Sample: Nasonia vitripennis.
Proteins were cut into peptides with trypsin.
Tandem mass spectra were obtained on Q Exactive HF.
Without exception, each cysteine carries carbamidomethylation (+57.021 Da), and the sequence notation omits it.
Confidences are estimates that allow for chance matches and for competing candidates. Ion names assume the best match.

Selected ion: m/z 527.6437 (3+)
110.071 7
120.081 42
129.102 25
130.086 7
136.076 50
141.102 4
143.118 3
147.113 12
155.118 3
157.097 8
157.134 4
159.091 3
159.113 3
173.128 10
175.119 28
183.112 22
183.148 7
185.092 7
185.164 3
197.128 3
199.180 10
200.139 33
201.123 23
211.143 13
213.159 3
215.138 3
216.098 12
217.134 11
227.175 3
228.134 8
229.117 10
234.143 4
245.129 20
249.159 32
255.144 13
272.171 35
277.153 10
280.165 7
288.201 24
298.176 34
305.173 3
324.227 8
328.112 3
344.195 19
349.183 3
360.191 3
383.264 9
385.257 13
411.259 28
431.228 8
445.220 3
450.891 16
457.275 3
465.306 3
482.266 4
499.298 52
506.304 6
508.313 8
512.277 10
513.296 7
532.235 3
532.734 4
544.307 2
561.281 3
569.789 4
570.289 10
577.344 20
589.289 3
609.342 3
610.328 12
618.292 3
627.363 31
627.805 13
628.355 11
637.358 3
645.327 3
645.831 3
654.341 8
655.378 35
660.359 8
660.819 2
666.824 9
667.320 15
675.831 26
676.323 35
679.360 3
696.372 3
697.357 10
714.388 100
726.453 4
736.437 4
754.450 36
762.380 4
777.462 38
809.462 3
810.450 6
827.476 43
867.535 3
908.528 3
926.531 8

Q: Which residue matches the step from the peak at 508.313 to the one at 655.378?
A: For a gap of 147.065, the match is phenylalanine (F), with residue mass 147.068.

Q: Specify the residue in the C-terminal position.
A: That is arginine (R).

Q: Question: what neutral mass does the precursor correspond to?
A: A neutral mass of 1579.909 Da follows from (m/z − 1.00728) × 3.

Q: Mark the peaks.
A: y1 175.119, y2 272.171, y3 385.257, y4 499.298, y6 714.388, y7 827.476, b2 185.092, b3 298.176, b4 411.259, b5 508.313, b6 655.378, b7 754.450, b8 867.535, y2-NH3 255.144, y5-NH3 610.328, y6-H2O 696.372, y6-NH3 697.357, y6-NH3²⁺ 349.183, y7-H2O 809.462, y7-NH3 810.450, y8-H2O 908.528, b3-H2O 280.165, b7-H2O 736.437, a2 157.097, a4 383.264, a7 726.453, int LS-CO 173.128, int LS-H2O 183.112, int PL-CO 183.148, int VL-CO 185.164, int LL-CO 199.180, int NL-CO 200.139, int LS 201.123, int PL 211.143, int VL 213.159, int SQ 216.098, int PF-CO 217.134, int LL 227.175, int NL 228.134, int PF 245.129, int PLL 324.227, int PFV 344.195, imm F 120.081

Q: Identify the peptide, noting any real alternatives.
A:
  SPLLPFVLSQNLPR [99%]

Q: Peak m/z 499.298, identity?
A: The identity of the m/z 499.298 peak is y4: the last 4 residues (NLPR), charge 1+.

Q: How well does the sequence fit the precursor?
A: With a calculated m/z of 527.6435, the error comes to +0.4 ppm.

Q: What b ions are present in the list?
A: b2, b3, b4, b5, b6, b7 and b8.

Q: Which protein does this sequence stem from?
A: Ubiquitin conjugation factor E4 B (100118546, A0A7M7H8F2), residues 340 to 353.